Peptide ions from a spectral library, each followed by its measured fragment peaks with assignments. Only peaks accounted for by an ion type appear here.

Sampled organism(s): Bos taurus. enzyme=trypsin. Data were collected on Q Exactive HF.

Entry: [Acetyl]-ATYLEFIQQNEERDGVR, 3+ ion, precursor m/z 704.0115
175.118=31 "y1"
215.102=35 "b2"
331.208=41 "y3"
360.152=38 "b3-18"
378.161=21 "b3"
615.792=23 "y10(2+)"
616.288=31 "y10(2+)+i"
672.334=20 "y11(2+)"
745.864=72 "y12(2+)"
810.390=100 "y13(2+)"
866.932=95 "y14(2+)"
948.465=22 "y15(2+)"
Confidence: 0.99

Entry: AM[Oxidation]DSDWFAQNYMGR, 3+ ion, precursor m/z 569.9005
120.081=100 "Imm-F"
136.076=31 "Imm-Y"
159.092=15 "Imm-W"
175.118=30 "y1"
232.140=12 "y2"
363.180=17 "y3"
526.240=15 "y4"
536.165=15 "b5"
640.286=31 "y5"
722.247=18 "b6"
751.324=14 "y6-17"
768.342=20 "y6"
839.378=24 "y7"
Confidence: 0.99

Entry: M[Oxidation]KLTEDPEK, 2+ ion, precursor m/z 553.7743
84.081=30 "Imm-K-17"
86.097=23 "Imm-L/I"
102.054=13 "Imm-E"
129.102=71 "y1-18"
130.086=18 "y1-17"
147.113=75 "y1"
212.139=26 "b2-64"
258.145=83 "y2-18"
276.136=19 "b2"
373.208=100 "y3"
389.220=23 "b3"
488.230=18 "y4"
718.320=20 "y6"
734.337=21 "b6"
831.407=46 "b7"
Confidence: 0.99

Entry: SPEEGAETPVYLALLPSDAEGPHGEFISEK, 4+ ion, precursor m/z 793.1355
277.155=4 "int. YL"
298.212=5 "int. LAL"
300.119=6 "int. PSD"
348.192=3 "int. YLA"
363.187=11 "y3"
371.156=4 "int. PSDA"
500.197=7 "b5"
533.914=6 "y15(3+)"
623.337=4 "y5"
650.811=5 "y12(2+)"
700.274=4 "b7"
708.326=4 "y13(2+)"
751.840=8 "y14(2+)"
783.315=7 "b8-18"
791.354=10 "y15-18(2+)"
800.366=100 "y15(2+)"
809.402=8 "y7"
856.908=17 "y16(2+)"
913.451=6 "y17(2+)"
948.972=5 "y18(2+)"
979.435=4 "b10-18"
997.446=34 "b10"
1043.512=7 "y9"
1100.535=14 "y10"
1142.498=4 "b11-18"
1160.510=28 "b11"
1229.579=4 "y11"
1300.615=4 "y12"
1344.630=7 "b13"
1599.731=7 "y15"
Confidence: 0.95

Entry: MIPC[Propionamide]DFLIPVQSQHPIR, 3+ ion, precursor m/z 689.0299
169.134=13 "int. PV-28"
175.120=12 "y1"
197.128=8 "int. PV"
217.137=63 "a2"
244.111=23 "int. PC[Propionamide]-28"
245.132=11 "b2"
272.105=13 "int. PC[Propionamide]"
325.189=9 "int. PVQ"
376.188=11 "int. DFL"
385.254=22 "y3"
387.131=33 "int. PC[Propionamide]D"
522.313=9 "y4"
531.297=44 "y9(2+)"
534.202=16 "int. PC[Propionamide]DF"
550.229=8 "int. C[Propionamide]DFL"
607.656=29 "y15(3+)"
647.281=37 "int. PC[Propionamide]DFL"
650.377=8 "y5"
737.404=26 "y6"
760.368=34 "int. PC[Propionamide]DFLI"
862.440=8 "y14(2+)"
865.467=25 "y7"
1061.583=100 "y9"
1174.677=11 "y10"
Confidence: 0.99